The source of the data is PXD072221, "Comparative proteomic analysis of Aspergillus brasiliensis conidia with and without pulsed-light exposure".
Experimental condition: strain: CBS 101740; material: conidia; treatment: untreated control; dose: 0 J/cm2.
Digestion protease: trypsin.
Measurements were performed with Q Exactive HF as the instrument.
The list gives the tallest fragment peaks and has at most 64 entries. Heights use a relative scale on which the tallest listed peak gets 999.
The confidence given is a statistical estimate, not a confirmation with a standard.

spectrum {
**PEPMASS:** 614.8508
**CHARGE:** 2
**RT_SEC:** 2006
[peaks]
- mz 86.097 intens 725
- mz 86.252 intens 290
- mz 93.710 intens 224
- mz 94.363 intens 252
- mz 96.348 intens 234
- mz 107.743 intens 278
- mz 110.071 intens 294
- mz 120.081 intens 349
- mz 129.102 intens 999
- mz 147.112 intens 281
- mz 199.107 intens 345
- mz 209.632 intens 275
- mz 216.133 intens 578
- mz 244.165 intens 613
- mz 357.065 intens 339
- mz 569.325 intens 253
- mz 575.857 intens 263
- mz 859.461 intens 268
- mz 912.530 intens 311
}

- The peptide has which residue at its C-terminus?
  Residue: lysine (K).

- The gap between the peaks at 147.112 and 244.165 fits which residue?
  The spacing of 97.053 matches proline (P), whose residue mass is 97.053.

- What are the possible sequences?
  SKTPFVPLDPK (99%)

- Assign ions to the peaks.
  y1 at 147.11, y2 at 244.17, y5 at 569.33, y8 at 912.53, b2 at 216.13, y1-H2O at 129.10, b2-NH3 at 199.11, imm(L/I) at 86.10, imm(F) at 120.08

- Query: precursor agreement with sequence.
  Computed m/z 614.8504, giving +0.6 ppm error.